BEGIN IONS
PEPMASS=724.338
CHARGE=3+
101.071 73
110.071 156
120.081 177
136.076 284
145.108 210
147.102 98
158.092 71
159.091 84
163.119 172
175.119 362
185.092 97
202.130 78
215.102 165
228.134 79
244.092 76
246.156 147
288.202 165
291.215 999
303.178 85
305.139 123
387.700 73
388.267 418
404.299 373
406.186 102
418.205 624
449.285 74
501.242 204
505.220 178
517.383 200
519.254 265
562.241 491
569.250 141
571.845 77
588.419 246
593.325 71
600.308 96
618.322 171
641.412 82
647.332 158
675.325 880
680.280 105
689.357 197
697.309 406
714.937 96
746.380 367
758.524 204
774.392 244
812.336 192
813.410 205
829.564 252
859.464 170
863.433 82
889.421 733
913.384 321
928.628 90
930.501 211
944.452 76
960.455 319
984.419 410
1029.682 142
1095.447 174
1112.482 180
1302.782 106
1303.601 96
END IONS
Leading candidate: [+144.1021]-C[+57.0215]AEGLVDAVQATDQYC[+57.0215]AR
Match probability: 99%
Molecular formula: C86[13C]3H143N26[15N]O32S2
Matched intensity: 47%
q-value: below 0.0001
Precursor neutral mass: 2169.992 Da
Order not shown by the fragments: A2-E3
Matched peaks: 101.071 Q immonium | 136.076 Y immonium | 145.108 whole tag | 158.092 y1-17 | 175.119 y1 | 215.102 int VD | 228.134 int VQ | 244.092 int DQ | 246.156 y2 | 305.139 b1 | 406.186 y3 | 505.220 b3 | 562.241 b4 | 569.250 y4 | 647.332 a5 | 675.325 b5 | 680.280 y5-17 | 697.309 y5 | 774.392 b6 | 812.336 y6 | 889.421 b7 | 913.384 y7 | 960.455 b8 | 984.419 y8 | 1095.447 y9-17 | 1112.482 y9

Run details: Taxonomy: Mus musculus. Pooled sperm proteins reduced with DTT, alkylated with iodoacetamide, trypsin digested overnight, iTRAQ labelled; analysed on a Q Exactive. The sample: material: sperm; itraq mix: Cmtm4 knockout and wild type. enzyme=trypsin. MS instrument: Q Exactive.